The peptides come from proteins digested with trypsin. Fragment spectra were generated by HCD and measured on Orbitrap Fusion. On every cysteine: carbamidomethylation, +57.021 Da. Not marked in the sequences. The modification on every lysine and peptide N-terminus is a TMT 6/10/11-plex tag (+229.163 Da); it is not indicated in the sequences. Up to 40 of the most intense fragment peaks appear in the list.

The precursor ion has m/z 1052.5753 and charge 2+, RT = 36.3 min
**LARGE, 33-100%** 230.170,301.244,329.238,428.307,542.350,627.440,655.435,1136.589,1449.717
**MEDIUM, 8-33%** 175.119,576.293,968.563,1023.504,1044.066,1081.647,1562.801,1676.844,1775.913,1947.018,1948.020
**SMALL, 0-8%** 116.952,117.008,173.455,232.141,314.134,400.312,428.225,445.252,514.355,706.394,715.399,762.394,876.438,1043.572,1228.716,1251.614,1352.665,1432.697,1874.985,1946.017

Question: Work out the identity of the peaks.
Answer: 175.119 y1 +R, 232.141 y2 +G, 445.252 y4 +NV, 576.293 y5 +M, 762.394 y7 +SV, 876.438 y8 +N, 1023.504 y9 +F, 1136.589 y10 +L, 1251.614 y11 +D, 1352.665 y12 +T, 1449.717 y13 +P, 1562.801 y14 +L, 1676.844 y15 +N, 1775.913 y16 +V, 329.238 b1 +V, 428.307 b2 +V, 542.350 b3 +N, 655.435 b4 +L, 968.563 b7 +PTD, 1081.647 b8 +L, 1228.716 b9 +F, 428.225 y4-NH3, 1432.697 y13-NH3, 301.244 a1, 400.312 a2, 514.355 a3, 627.440 a4, 1043.572 precursor-H2O^2+, 1044.066 precursor-NH3^2+, 314.134 int. PTD, 230.170 tag ion

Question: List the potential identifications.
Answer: VVNLPTDLFNSVMNVGR, probability 0.99

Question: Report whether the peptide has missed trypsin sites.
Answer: None were missed.

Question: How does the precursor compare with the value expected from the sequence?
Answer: The calculated m/z comes out at 1052.5748, for an error of +0.5 ppm.

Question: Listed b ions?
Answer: b1, b2, b3, b4, b7, b8 and b9.